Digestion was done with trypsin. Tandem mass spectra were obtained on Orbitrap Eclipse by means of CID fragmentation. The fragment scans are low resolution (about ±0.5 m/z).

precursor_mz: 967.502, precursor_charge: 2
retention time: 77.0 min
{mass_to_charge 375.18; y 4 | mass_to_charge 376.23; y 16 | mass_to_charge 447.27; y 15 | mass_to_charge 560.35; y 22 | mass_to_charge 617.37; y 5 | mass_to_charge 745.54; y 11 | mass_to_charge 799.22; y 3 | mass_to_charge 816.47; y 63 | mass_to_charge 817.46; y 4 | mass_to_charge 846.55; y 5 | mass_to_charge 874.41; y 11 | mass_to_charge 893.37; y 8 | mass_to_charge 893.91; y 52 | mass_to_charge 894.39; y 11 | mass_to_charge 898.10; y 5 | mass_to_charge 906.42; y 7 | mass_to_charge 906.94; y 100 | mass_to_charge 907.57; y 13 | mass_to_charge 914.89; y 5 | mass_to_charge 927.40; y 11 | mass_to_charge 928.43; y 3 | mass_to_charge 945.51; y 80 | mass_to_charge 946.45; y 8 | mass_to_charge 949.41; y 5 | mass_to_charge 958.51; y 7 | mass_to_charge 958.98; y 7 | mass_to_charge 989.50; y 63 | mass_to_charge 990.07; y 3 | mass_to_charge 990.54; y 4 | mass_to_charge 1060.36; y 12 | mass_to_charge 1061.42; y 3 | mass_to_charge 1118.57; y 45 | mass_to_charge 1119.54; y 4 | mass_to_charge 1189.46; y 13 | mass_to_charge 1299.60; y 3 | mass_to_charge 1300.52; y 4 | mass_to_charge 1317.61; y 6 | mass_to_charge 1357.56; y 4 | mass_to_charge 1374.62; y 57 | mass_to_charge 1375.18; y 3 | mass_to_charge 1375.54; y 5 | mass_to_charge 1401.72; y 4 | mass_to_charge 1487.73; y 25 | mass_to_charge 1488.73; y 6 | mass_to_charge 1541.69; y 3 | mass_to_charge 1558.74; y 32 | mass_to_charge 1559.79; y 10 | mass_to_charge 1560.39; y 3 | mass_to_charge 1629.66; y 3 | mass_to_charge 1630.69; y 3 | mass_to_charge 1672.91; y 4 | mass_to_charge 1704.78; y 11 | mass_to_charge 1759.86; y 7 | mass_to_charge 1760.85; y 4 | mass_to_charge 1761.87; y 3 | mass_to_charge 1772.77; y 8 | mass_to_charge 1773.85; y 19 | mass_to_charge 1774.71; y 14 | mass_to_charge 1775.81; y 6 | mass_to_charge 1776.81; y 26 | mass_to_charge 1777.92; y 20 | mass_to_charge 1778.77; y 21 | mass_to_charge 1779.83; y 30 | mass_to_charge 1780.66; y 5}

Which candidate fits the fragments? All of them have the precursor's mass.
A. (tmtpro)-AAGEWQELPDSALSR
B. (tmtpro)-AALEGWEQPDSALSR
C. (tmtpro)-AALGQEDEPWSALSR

The answer is C. Matched b and y ions stand at 12 for A, 15 for B and 20 for C.

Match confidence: 99%
Labelled peaks: 375.18 [y3]; 376.23 [b1]; 447.27 [b2]; 560.35 [b3]; 617.37 [b4]; 745.54 [b5]; 816.47 [y7]; 817.46 [y7 M+1]; 846.55 [a6]; 874.41 [b6]; 927.40 [y8-18]; 945.51 [y8]; 946.45 [y8 M+1]; 958.51 [precursor-18(2+)]; 989.50 [b7]; 1060.36 [y9]; 1061.42 [y9 M+1]; 1118.57 [b8]; 1119.54 [b8 M+1]; 1189.46 [y10]; 1299.60 [y11-18]; 1300.52 [y11-17]; 1317.61 [y11]; 1357.56 [y12-17]; 1374.62 [y12]; 1401.72 [b10]; 1487.73 [y13]; 1488.73 [b11]; 1558.74 [y14]; 1559.79 [b12]; 1672.91 [b13]; 1759.86 [b14]; 1760.85 [b14 M+1]